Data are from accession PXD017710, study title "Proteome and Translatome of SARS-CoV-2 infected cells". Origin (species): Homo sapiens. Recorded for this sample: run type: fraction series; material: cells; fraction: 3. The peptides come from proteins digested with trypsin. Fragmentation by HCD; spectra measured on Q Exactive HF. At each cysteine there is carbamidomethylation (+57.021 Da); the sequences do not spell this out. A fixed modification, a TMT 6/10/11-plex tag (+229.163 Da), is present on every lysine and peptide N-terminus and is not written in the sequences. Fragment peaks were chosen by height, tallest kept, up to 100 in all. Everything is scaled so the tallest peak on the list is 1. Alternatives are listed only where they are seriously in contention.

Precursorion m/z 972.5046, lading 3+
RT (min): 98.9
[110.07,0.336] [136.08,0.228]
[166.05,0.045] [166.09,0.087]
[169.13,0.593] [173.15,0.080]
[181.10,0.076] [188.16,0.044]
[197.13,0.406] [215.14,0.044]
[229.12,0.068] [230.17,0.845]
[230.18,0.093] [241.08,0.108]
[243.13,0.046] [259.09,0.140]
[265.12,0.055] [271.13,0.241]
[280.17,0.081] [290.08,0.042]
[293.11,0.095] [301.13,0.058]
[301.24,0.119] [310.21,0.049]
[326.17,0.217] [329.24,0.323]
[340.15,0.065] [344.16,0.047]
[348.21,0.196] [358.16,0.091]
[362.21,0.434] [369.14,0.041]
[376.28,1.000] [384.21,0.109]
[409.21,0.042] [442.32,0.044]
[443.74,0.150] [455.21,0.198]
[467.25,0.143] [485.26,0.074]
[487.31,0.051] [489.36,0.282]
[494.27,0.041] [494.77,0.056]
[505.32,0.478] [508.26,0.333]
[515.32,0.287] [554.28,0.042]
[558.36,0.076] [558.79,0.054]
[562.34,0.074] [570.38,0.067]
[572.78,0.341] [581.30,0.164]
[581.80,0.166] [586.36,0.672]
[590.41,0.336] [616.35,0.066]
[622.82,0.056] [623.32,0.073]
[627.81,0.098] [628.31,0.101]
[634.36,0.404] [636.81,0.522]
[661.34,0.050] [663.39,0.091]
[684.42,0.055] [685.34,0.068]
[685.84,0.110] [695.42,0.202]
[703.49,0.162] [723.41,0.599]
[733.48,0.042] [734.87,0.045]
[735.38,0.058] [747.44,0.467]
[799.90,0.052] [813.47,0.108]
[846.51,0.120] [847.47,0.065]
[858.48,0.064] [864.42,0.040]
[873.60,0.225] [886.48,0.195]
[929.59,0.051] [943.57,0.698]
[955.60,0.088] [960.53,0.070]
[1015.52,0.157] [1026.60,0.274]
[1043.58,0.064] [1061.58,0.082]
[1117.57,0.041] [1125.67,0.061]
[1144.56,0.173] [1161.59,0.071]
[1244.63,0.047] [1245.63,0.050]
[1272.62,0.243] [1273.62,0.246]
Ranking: {"VWAHYEEQPVEEVM[Oxidation]PVLEEK": "99%"}
Elemental formula: C127[13C]8H205N27[15N]2O40S
Monoisotopic mass: 2914.4828 Da
Precursor error: +3.1 ppm
Explained intensity: 76%
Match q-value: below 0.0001
From protein: Staphylococcal nuclease domain-containing protein 1 (SND1, Q7KZF4)
Organism: Homo sapiens
Neutral mass: 2914.492 Da
Stretches of unproven order: E11-M14
Ions assigned: 110.07 is imm(H) | 136.08 is imm(Y) | 169.13 is internal PV-CO | 197.13 is internal PV | 215.14 is internal LE-CO | 229.12 is internal VE | 230.17 is cleaved tag | 241.08 is internal EE-H2O | 243.13 is internal LE | 259.09 is internal EE | 265.12 is internal YE-CO | 293.11 is internal YE | 301.13 is internal HY | 301.24 is a1 | 310.21 is internal PVL | 326.17 is internal PVE | 329.24 is b1 | 340.15 is internal VEE-H2O | 344.16 is internal VM[Oxidation]P | 358.16 is internal VEE | 362.21 is b4++ | 376.28 is y1 | 443.74 is b5++ | 455.21 is internal PVEE | 487.31 is y2-H2O | 505.32 is y2 | 508.26 is b6++ | 515.32 is b2 | 554.28 is internal PVEEV | 558.36 is a3 | 572.78 is b7++ | 586.36 is b3 | 616.35 is y3-H2O | 627.81 is b8-H2O++ | 628.31 is b8-H2O++ 13C | 634.36 is y3 | 636.81 is b8++ | 685.34 is b9++ | 685.84 is b9++ 13C | 695.42 is a4 | 723.41 is b4 | 734.87 is b10++ | 735.38 is b10++ 13C | 747.44 is y4 | 846.51 is y5 | 858.48 is a5 | 886.48 is b5 | 943.57 is y6 | 1015.52 is b6 | 1026.60 is y7-CH4SO | 1125.67 is y8-CH4SO | 1144.56 is b7 | 1244.63 is a8 | 1245.63 is a8 13C | 1272.62 is b8 | 1273.62 is b8 13C
Likely co-fragmented peptide: VIQNEFTVGEECELETM[Oxidation]TGEK, 3+, precursor 973.15. Ions: 442.32 is b2 | 562.34 is y3 | 570.38 is b3 | 663.39 is y4 | 684.42 is b4 | 813.47 is b5 | 960.53 is b6 | 1061.58 is b7